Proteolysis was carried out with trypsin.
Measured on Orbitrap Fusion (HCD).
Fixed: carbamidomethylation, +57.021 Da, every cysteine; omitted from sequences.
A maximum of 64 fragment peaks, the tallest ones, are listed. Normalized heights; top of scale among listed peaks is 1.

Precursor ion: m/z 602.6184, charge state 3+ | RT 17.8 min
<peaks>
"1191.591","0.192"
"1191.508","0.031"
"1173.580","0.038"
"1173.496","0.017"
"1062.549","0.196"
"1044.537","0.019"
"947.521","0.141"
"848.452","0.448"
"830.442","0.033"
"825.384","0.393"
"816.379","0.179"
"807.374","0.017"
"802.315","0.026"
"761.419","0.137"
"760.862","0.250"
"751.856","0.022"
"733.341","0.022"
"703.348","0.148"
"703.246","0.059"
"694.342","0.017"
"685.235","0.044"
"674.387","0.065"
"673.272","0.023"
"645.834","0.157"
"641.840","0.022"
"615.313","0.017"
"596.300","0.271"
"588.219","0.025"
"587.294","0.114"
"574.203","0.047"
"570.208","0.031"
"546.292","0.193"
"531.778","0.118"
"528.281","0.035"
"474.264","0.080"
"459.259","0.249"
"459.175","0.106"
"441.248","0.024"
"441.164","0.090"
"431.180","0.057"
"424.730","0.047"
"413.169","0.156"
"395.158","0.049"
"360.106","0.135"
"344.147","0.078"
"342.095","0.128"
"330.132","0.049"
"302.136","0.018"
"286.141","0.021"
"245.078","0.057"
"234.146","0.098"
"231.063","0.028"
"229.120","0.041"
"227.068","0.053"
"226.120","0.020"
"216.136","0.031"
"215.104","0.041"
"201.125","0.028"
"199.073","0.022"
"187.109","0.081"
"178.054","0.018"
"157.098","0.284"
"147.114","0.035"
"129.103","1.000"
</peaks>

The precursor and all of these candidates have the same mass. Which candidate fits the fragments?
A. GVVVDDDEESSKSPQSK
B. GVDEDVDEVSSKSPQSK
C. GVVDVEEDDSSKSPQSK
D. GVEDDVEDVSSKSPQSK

Choose D, GVEDDVEDVSSKSPQSK.

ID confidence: 99%
Peak annotations: {"a2": 129.103, "y1": 147.114, "b2": 157.098, "internal VS": 187.109, "internal VE-CO": 201.125, "internal DV": 215.104, "y2-H2O": 216.136, "internal PQ": 226.120, "internal ED-H2O": 227.068, "internal VE": 229.120, "internal DD": 231.063, "y2": 234.146, "internal ED": 245.078, "b3": 286.141, "internal DVS": 302.136, "internal DDV": 330.132, "internal EDD-H2O": 342.095, "internal VED": 344.147, "internal EDD": 360.106, "y8 2+": 424.730, "internal EDVS": 431.180, "y4-H2O": 441.248, "internal VEDD": 459.175, "y4": 459.259, "y9 2+": 474.264, "y5-H2O": 528.281, "y10 2+": 531.778, "y5": 546.292, "y11-H2O 2+": 587.294, "y11 2+": 596.300, "y12 2+": 645.834, "y6": 674.387, "y13-H2O 2+": 694.342, "y13 2+": 703.348, "y14-H2O 2+": 751.856, "y14 2+": 760.862, "y7": 761.419, "y15-H2O 2+": 816.379, "y15 2+": 825.384, "y8-H2O": 830.442, "y8": 848.452, "y9": 947.521, "y10-H2O": 1044.537, "y10": 1062.549, "y11-H2O": 1173.580, "y11": 1191.591}